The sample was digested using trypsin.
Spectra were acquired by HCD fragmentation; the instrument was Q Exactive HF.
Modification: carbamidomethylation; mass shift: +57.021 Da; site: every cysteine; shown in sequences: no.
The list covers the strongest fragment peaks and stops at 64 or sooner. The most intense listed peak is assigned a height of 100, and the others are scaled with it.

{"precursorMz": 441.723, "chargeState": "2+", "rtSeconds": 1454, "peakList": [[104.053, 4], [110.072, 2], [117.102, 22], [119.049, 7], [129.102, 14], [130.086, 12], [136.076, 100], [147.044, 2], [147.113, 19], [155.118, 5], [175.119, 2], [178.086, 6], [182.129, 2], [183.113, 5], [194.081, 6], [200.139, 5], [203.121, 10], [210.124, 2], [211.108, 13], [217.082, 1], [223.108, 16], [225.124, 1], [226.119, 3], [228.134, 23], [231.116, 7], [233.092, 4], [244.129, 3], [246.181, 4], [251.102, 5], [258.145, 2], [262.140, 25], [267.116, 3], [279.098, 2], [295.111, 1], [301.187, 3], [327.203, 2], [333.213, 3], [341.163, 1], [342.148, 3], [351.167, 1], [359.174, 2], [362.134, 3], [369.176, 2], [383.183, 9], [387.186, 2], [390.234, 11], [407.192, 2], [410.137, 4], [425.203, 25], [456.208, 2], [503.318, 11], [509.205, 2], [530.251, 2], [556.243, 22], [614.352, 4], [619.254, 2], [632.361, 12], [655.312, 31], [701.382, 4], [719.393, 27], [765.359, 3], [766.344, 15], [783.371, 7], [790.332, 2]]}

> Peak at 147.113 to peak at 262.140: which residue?
That is a gap of 115.027, so it matches aspartate (D) (residue mass 115.027).

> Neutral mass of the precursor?
881.431 Da, which is the difference m/z − 1.00728 multiplied by 2.

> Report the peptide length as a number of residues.
7 residues long.

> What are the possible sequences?
1) VQVMYDK	99%

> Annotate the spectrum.
136.076 is Imm-Y, 655.312 is y5, 425.203 is y3, 262.140 is y2, 228.134 is b2, 556.243 is y4, 147.113 is y1, 766.344 is y6-NH3, 129.102 is y1-H2O, 211.108 is b2-NH3, 130.086 is y1-NH3, 203.121 is int VM-CO, 383.183 is y6-H2O²⁺, 783.371 is y6, 231.116 is int VM, 200.139 is a2, 251.102 is int YD-CO, 410.137 is int MYD, 104.053 is Imm-M, 765.359 is y6-H2O, 244.129 is y2-H2O, 267.116 is int MY-CO, 327.203 is b3, 359.174 is int QVM, 279.098 is int YD, 210.124 is b2-H2O, 407.192 is y3-H2O, 509.205 is int VMYD, 295.111 is int MY

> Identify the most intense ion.
Peak m/z 136.076 -> Imm-Y: the immonium ion of tyrosine.

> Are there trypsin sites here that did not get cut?
Zero.

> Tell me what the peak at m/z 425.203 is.
The ion observed at m/z 425.203 is y3. It represents the last 3 residues (YDK), charge 1+.